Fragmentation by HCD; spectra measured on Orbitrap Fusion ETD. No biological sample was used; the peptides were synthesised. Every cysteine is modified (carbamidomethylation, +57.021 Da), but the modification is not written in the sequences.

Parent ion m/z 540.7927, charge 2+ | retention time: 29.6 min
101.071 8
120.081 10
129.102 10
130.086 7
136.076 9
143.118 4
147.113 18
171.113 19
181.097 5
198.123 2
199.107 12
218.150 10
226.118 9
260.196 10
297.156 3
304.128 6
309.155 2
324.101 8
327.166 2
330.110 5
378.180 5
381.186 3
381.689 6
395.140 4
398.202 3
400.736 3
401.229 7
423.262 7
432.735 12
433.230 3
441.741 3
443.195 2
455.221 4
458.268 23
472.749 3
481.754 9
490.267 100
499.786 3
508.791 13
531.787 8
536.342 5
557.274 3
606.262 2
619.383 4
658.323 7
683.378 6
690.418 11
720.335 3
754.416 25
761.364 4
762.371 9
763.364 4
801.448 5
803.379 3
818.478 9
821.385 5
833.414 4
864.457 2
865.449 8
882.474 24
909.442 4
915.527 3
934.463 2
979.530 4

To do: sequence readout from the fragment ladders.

At charge 2+, a precursor m/z of 540.7927 gives a neutral mass of 1079.571 Da.

y ions read from the C-terminal end; the starting point is water plus a proton (19.018):
y1 147.113: +128.095 = K
y2 260.196: +113.083 = L/I
y3 423.262: +163.066 = Y
y4 536.342: +113.080 = L/I
y5 683.378: +147.036 = M(+15.99)
y6 754.416: +71.038 = A
y7 882.474: +128.058 = Q
y8 979.530: +97.056 = P
Interval from the last y ion to the full peptide (MH+): 101.05 = T

Here is the b series, read from the N-terminus and starting from a proton (1.007):
b2 199.107: +198.100 = a gap consistent with P + T
b3 327.166: +128.059 = Q
b4 398.202: +71.036 = A
b6 658.323: +260.121 = a gap consistent with L/I + M(+15.99), or P + Y
b7 821.385: +163.062 = Y
b8 934.463: +113.078 = L/I
Last b -> MH+ - H2O (whole peptide): 128.10 = K

Assigned peptide TPQAM[Oxidation]LYLK, theoretical mass 1079.569 Da. The ladders do not distinguish L from I.

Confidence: 0.99
Ion assignments: 147.113 is y1; 260.196 is y2; 423.262 is y3; 536.342 is y4; 683.378 is y5; 754.416 is y6; 882.474 is y7; 441.741 is y7++; 979.530 is y8; 490.267 is y8++; 199.107 is b2; 327.166 is b3; 398.202 is b4; 658.323 is b6; 821.385 is b7; 934.463 is b8; 129.102 is y1-H2O; 130.086 is y1-NH3; 619.383 is y5-CH4SO; 690.418 is y6-CH4SO; 818.478 is y7-CH4SO; 865.449 is y7-NH3; 433.230 is y7-NH3++; 915.527 is y8-CH4SO; 458.268 is y8-CH4SO++; 481.754 is y8-NH3++; 181.097 is b2-H2O; 309.155 is b3-H2O; 803.379 is b7-H2O; 171.113 is a2; 508.791 is precursor-CH4SO++; 531.787 is precursor-H2O++; 198.123 is PQ-CO internal; 226.118 is PQ internal; 297.156 is PQA internal; 557.274 is PQAM[Oxidation]L internal; 720.335 is PQAM[Oxidation]LY internal; 101.071 is imm Q; 136.076 is imm Y